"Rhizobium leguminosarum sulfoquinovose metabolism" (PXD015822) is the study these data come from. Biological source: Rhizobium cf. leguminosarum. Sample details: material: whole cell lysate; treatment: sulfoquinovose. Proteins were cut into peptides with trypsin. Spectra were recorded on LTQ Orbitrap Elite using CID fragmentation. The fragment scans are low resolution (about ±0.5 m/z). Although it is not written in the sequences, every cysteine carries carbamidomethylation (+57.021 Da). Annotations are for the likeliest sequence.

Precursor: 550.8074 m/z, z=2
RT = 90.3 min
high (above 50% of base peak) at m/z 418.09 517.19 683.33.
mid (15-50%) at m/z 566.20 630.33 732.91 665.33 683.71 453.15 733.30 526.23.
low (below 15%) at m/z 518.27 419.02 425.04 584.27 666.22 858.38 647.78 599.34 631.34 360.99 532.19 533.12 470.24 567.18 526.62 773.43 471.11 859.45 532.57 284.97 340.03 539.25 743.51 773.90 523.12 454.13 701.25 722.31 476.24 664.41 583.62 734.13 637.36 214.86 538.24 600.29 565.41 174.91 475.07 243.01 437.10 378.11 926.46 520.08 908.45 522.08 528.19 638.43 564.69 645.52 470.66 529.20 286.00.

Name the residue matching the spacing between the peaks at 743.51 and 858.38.
The difference is 114.87, which corresponds to aspartate (D), residue mass 115.03.

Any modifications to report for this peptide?
No reportable modification.

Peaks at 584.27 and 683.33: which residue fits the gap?
Subtraction gives 99.06, which matches the residue mass of valine (V) (99.07).

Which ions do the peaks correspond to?
y1 at 174.91, b2 at 243.01, b3-H2O at 340.03, y2 at 360.99, y3 at 418.09, y3+i at 419.02, b4-H2O at 453.15, b4-H2O+i at 454.13, y4 at 517.19, y4+i at 518.27, b5-H2O at 566.20, b5-H2O+i at 567.18, b5 at 584.27, y5 at 630.33, y5+i at 631.34, b6-H2O at 665.33, b6-H2O+i at 666.22, b6 at 683.33, b7-H2O at 722.31, y6 at 743.51, y7 at 858.38, y7+i at 859.45, b8-H2O at 908.45, b8 at 926.46

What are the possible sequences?
ELDLLVGWR
How sure: near certain, 99%
Also possible: none

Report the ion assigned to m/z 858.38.
The signal at m/z 858.38 corresponds to y7, namely the last 7 residues (DLLVGWR), charge 1+.

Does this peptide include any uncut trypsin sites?
None present.

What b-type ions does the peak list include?
b2, b5, b6 and b8.